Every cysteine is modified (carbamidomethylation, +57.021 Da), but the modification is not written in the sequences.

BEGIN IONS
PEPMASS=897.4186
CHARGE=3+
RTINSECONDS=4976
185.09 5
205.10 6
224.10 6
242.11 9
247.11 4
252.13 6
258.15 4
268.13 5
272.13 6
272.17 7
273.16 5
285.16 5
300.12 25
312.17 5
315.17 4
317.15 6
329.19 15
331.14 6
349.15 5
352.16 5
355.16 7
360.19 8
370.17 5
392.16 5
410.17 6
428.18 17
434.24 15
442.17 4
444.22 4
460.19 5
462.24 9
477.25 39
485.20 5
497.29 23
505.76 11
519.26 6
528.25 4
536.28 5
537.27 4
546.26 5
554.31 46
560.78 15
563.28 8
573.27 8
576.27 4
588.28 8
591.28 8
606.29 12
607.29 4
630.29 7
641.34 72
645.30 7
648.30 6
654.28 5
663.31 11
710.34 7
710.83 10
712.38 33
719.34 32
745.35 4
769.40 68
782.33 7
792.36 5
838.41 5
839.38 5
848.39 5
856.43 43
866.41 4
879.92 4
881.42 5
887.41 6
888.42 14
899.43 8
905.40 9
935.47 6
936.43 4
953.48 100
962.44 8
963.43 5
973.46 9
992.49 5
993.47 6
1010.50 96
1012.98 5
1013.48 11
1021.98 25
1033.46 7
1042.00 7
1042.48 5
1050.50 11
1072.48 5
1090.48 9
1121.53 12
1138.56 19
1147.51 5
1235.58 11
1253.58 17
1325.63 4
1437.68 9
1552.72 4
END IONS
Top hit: unidentified

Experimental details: Enzyme used for proteolysis: trypsin. Spectra were recorded on Q Exactive HF using HCD fragmentation.